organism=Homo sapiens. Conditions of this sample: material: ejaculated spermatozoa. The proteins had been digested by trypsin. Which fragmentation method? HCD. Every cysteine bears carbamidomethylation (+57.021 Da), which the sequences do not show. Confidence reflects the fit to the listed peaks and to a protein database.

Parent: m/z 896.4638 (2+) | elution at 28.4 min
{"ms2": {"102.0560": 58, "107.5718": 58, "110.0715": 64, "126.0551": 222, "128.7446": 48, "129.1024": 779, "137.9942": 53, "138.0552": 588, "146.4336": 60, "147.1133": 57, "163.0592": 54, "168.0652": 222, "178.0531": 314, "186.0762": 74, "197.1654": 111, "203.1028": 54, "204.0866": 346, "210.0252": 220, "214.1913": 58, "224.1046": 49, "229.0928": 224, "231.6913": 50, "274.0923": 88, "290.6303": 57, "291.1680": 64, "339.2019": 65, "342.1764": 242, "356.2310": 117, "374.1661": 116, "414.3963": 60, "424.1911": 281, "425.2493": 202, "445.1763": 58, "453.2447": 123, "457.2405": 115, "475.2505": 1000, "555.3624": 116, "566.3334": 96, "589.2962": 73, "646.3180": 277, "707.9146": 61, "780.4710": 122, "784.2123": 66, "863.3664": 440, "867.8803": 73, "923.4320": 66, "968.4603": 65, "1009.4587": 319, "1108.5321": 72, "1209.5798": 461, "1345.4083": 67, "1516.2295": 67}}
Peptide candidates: {"KINNITVSFEGNPSGSK": "99%"}
Mods: none; Formula: C77H126N22O27; Theoretical neutral mass: 1790.9163 Da; Protein: Hydrocephalus-inducing protein homolog (HYDIN, Q4G0P3)
Interpreted peaks: [(147.11, "y1"), (291.17, "y3"), (475.25, "y5"), (589.30, "y6"), (646.32, "y7"), (1009.46, "y10"), (1108.53, "y11"), (1209.58, "y12"), (356.23, "b3"), (129.10, "y1-H2O"), (457.24, "y5-H2O"), (339.20, "b3-NH3"), (453.24, "b4-NH3"), (566.33, "b5-NH3"), (214.19, "a2"), (342.18, "int(INN)"), (102.06, "immonium E")]